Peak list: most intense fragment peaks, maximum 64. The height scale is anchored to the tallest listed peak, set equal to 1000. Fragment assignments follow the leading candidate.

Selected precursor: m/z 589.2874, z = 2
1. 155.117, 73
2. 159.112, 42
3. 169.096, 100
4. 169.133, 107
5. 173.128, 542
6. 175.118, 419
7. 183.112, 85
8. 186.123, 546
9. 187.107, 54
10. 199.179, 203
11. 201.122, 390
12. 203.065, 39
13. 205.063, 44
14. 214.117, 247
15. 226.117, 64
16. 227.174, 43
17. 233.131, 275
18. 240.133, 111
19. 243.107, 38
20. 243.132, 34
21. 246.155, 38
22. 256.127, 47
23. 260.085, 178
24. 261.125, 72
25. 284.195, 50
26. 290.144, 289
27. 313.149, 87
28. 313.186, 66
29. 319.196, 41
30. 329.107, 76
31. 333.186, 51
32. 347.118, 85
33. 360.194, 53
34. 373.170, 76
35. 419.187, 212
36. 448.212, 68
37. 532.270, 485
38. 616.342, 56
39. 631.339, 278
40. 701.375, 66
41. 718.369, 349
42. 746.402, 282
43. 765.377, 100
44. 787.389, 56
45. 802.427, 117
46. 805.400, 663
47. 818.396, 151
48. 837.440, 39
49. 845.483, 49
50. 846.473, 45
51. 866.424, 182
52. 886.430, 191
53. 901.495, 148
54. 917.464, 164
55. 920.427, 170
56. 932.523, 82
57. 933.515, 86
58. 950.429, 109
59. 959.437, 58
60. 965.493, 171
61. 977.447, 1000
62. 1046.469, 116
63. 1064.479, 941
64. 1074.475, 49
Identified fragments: 159.112 int SV-CO, 169.096 int SV-H2O, 173.128 a2+, 175.118 y1+, 183.112 b2-H2O+, 187.107 int SV, 201.122 b2+, 203.065 int DS, 240.133 b3-H2O+, 243.132 int LE, 260.085 int SGD, 290.144 y2+, 347.118 int SGDS, 373.170 b4+, 419.187 y3+, 532.270 y4+, 631.339 y5+, 718.369 y6+, 787.389 y7-H2O+, 805.400 y7+, 920.427 y8+, 959.437 y9-H2O+, 977.447 y9+, 1046.469 y10-H2O+, 1064.479 y10+
Possible peptides:
1) LSGDSSVLEDR (99%)
PTMs: none | Elemental formula: C47H80N14O21 | Intensity explained: 61% | Bonds covered: 10 of 10 | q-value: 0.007 | Observed mass: 1176.560 Da | Cleavage: one end was not made by the enzyme | Order not shown by the fragments: none

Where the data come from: Peptides were produced with trypsin as the protease. Data were collected on Q Exactive.